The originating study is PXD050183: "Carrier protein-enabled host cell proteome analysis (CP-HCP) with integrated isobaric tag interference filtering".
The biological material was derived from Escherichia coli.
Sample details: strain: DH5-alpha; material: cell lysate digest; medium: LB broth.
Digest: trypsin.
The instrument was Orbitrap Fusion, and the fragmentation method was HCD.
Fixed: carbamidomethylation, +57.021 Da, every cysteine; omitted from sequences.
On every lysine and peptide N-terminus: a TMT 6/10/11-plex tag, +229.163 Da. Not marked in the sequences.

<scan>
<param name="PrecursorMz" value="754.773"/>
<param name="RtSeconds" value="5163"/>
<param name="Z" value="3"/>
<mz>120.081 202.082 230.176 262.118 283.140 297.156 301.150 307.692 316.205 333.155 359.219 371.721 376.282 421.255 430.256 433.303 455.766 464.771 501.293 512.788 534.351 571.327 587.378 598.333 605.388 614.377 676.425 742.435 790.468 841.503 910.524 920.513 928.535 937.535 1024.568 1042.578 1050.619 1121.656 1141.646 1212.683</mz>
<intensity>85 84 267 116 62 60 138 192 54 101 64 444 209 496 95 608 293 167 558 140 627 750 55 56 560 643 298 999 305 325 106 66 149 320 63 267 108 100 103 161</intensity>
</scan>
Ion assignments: 376.282 = y(1), 433.303 = y(2), 534.351 = y(3), 605.388 = y(4), 676.425 = y(5), 790.468 = y(6), 937.535 = y(7), 1050.619 = y(8), 1121.656 = y(9), 359.219 = b(1), 430.256 = b(2), 501.293 = b(3), 614.377 = b(4), 742.435 = b(5), 841.503 = b(6), 928.535 = b(7), 1042.578 = b(8), 1141.646 = b(9), 1212.683 = b(10), 587.378 = y(4)-H2O, 920.513 = y(7)-NH3, 910.524 = b(7)-H2O, 1024.568 = b(8)-H2O, 202.082 = SN internal, 262.118 = FN internal, 283.140 = VSN-H2O internal, 301.150 = VSN internal, 333.155 = FNA internal, 120.081 = Imm-F
Top candidate: EAAIQVSNVAIFNAATGK
Assignment confidence: 0.99
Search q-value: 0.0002
Protein's organism: Escherichia coli